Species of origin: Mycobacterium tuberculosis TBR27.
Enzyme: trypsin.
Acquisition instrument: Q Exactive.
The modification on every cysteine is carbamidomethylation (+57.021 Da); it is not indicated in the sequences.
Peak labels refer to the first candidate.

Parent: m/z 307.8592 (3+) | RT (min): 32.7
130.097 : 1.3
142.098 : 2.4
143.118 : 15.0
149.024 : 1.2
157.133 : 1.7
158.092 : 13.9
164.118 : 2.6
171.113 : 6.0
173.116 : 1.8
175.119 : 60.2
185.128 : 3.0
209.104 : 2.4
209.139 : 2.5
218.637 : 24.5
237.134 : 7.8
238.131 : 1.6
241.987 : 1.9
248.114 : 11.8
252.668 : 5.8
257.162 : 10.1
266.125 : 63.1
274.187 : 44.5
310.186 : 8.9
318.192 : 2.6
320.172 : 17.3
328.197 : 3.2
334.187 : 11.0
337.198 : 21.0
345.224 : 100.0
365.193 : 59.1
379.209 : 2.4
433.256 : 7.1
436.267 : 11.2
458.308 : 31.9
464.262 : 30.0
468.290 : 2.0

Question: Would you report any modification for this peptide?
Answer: No.

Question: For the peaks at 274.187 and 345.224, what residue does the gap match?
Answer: Difference 71.037, in line with alanine (A) (residue mass 71.037).

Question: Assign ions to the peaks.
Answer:
ion	m/z
int. AV-CO	143.118
int. LA-CO	157.133
y1-NH3	158.092
int. AV	171.113
y3 2+	173.116
y1	175.119
int. LA	185.128
int. AH	209.104
int. HV-CO	209.139
int. HV	237.134
a3	238.131
b3-H2O	248.114
y2-NH3	257.162
b3	266.125
y2	274.187
y3-NH3	328.197
a4	337.198
y3	345.224
b4	365.193
a5	436.267
y4	458.308
b5	464.262

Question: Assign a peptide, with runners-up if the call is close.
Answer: GAHVVLAVR
Certainty: 0.99

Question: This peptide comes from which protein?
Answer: Bile acid 7-dehydroxylase 2 (fabG_2, A0A045H6E8), residues 45 to 53 (other genes whose proteins hold it: 4).

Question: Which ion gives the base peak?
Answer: m/z: 345.224 | Ion: y3 | Description: the last 3 residues (AVR), charge 1+

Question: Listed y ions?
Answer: y1, y2, y3 and y4.

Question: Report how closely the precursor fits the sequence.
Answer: m/z calculated: 307.8591. Resulting error: +0.2 ppm.